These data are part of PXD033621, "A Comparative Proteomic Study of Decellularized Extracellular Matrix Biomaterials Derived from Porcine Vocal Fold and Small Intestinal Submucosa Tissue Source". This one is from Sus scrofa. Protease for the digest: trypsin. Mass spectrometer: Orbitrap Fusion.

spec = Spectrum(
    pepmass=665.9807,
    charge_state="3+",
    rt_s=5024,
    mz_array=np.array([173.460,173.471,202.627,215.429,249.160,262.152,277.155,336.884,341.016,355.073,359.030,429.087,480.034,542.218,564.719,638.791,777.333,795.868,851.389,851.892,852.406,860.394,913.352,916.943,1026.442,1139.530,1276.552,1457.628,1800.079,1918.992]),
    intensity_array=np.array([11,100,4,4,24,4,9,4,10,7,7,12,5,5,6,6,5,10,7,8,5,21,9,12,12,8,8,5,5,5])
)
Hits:
* YLESVQHLLDDEEYSR (99%)
Elemental formula: C87H130N22O32
Matched intensity: 39%
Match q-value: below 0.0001
Neutral mass: 1994.920 Da
Order not fixed by the main ion series: S4-Q6, D10-Y14, S15-R16
Assigned peaks:
249.160,a2
262.152,y2
277.155,b2
638.791,y10²⁺
795.868,y13²⁺
851.389,y14-H2O²⁺
851.892,y14-NH3²⁺
860.394,y14²⁺
913.352,y7
916.943,y15²⁺
1026.442,y8
1139.530,y9